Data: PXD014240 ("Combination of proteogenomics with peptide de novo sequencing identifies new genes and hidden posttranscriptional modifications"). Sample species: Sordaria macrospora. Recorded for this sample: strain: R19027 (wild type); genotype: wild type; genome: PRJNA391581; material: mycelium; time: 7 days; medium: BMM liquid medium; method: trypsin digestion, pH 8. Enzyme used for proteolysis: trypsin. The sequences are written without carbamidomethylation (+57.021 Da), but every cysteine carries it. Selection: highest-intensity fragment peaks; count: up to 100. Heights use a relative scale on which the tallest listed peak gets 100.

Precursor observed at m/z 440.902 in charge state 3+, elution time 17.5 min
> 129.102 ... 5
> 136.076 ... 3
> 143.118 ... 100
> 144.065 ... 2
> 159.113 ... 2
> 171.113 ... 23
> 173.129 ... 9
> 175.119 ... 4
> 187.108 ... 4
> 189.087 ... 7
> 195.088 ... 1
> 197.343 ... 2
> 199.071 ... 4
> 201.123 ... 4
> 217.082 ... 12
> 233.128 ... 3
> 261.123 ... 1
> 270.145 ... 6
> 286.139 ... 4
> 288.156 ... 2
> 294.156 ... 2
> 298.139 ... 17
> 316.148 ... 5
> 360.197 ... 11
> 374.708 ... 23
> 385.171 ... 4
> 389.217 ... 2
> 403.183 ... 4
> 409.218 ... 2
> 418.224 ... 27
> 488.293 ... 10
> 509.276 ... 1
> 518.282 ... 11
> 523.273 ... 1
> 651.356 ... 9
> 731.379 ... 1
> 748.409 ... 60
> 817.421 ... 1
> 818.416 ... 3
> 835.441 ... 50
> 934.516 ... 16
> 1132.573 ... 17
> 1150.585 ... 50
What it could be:
- GLDTVSPYKGQR, 99%
Modified residues: none | Calculated mass: 1319.6834 Da | Share of listed intensity explained: 97% | Bond coverage: 9 of 11 | Protein: Protein disulfide-isomerase (SMACR_00384, A0A8S8ZR77) | Species: Sordaria macrospora | Neutral mass: 1319.684 Da | Order not fixed by the main ion series: G1-L2, G10-Q11
Ions assigned: 143.118 [a2]; 748.409 [y6]; 835.441 [y7]; 1150.585 [y10]; 418.224 [y7++]; 374.708 [y6++]; 171.113 [b2]; 1132.573 [y10-H2O]; 298.139 [int DTV-H2O]; 934.516 [y8]; 217.082 [int DT]; 360.197 [y3]; 518.282 [y9++]; 488.293 [y4]; 651.356 [y5]; 173.129 [int TV-CO]; 189.087 [int DT-CO]; 270.145 [int TVS-H2O]; 316.148 [int DTV]; 201.123 [int TV]; 199.071 [int DT-H2O]; 175.119 [y1]; 187.108 [int VS]; 403.183 [int DTVS]; 286.139 [b3]; 233.128 [int PY-CO]; 136.076 [Y immonium]; 818.416 [y7-NH3]; 389.217 [int PYK]; 288.156 [int TVS]; 409.218 [y7-H2O++]; 159.113 [int VS-CO]; 731.379 [y6-NH3]; 509.276 [y9-H2O++]; 261.123 [int PY]